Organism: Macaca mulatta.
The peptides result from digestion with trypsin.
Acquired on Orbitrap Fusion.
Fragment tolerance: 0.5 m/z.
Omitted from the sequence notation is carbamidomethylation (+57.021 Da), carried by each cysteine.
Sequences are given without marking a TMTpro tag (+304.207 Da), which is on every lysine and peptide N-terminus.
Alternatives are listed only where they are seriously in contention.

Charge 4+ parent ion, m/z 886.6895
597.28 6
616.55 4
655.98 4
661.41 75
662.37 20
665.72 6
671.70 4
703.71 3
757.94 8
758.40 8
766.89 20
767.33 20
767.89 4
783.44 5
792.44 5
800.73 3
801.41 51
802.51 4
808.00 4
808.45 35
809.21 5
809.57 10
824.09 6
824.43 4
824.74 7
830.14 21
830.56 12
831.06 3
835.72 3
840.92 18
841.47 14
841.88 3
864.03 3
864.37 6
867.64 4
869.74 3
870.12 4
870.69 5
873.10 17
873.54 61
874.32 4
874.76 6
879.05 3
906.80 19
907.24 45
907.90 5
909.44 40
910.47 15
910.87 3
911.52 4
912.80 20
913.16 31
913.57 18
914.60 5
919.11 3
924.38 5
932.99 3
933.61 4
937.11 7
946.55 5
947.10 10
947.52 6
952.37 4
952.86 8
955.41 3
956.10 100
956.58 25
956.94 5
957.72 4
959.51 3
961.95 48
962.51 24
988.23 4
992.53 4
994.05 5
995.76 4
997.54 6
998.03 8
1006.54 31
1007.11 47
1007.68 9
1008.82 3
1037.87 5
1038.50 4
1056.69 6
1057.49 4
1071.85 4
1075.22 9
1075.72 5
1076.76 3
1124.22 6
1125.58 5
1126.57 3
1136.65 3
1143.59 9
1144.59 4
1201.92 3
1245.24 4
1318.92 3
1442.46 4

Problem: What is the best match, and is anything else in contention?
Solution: LNVFHWHLVDDPSFPYESFTFPELM(ox)R
Confidence: confident, 99%

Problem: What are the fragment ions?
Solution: {"y5": 661.41, "y6": 808.45, "y7": 909.44, "y8": 1056.69, "y9": 1143.59, "y12^2": 766.89, "b14^2": 1006.54, "b17^3": 801.41, "b18^3": 830.14, "b20^3": 913.16, "b21^3": 961.95, "b24^3": 1075.22, "y5 M+1": 662.37, "y7 M+1": 910.47, "y8 M+1": 1057.49, "y9 M+1": 1144.59}

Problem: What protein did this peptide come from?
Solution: Beta-hexosaminidase (HEXA, F7GQ07), residues 198 to 223 (not unique: other genes encoding it, 1).

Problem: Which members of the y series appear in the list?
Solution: y5, y6, y7, y8, y9 and y12.

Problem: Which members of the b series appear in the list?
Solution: b14, b17, b18, b20, b21 and b24.